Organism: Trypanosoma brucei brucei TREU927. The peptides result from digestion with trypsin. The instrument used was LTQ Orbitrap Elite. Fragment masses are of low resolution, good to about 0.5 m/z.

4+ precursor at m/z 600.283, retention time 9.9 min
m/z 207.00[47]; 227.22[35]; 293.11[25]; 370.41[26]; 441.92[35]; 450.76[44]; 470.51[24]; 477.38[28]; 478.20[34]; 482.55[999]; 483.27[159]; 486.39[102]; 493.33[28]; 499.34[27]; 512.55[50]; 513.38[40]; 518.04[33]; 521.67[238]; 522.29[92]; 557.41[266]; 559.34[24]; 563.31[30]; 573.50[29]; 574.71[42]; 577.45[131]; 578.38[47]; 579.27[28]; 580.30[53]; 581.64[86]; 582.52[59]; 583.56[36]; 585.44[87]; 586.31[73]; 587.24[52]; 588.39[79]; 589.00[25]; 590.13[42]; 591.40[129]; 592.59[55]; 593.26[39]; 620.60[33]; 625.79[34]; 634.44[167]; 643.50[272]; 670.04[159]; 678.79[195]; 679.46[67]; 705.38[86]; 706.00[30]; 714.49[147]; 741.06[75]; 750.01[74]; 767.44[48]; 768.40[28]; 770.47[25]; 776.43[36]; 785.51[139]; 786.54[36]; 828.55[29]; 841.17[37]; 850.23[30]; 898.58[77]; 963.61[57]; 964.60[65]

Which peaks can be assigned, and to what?
b10^2+: 486.39
b11^2+ or y10^2+: 521.67
b12^2+ or y11^2+: 557.41
b14-H2O^2+ or y13-H2O^2+: 634.44
y13^2+ or b14^2+: 643.50
b15-H2O^2+ or y14-H2O^2+: 670.04
y14^2+ or b15^2+: 678.79
y15-H2O^2+: 705.38
y15^2+: 714.49
y16^2+: 750.01
y17^2+: 785.51
y19^2+: 898.58

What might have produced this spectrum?
RSGNTSPEAAAATAAGQHDNTTGGR (0.99)

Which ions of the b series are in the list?
b10.